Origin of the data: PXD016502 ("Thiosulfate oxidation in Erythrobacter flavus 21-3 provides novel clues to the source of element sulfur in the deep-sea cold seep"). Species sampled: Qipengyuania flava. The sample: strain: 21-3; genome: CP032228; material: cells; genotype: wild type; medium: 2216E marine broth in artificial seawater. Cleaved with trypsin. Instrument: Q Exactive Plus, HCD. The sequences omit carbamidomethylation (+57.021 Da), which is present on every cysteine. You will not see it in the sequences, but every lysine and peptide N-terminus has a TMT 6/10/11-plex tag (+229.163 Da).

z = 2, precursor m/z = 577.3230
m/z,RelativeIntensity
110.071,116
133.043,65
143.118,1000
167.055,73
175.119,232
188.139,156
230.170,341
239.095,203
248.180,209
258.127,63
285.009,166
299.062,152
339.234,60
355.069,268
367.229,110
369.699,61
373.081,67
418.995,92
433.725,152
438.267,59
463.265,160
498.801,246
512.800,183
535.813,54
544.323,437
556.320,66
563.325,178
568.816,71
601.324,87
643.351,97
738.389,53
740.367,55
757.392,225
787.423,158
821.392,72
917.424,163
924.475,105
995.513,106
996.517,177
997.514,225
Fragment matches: 175.12 = y1 +R; 787.42 = y7; 367.23 = b1 +H; 438.27 = b2 +A; 601.32 = b3 +Y; 738.39 = b4 +H; 369.70 = b4(2+); 433.73 = b6(2+) +AG; 339.23 = a1; 568.82 = prec-NH3(2+); 110.07 = H immonium; 230.17 = cleaved tag
ID: HAYHAGIR (prob. 0.99)
Elemental formula: C49[13C]4H81N16[15N]O12 | Theoretical neutral mass: 1152.6355 Da | Error: -3.5 ppm | Cleavages seen: 6 of 7 | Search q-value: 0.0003 | Precursor neutral mass: 1152.631 Da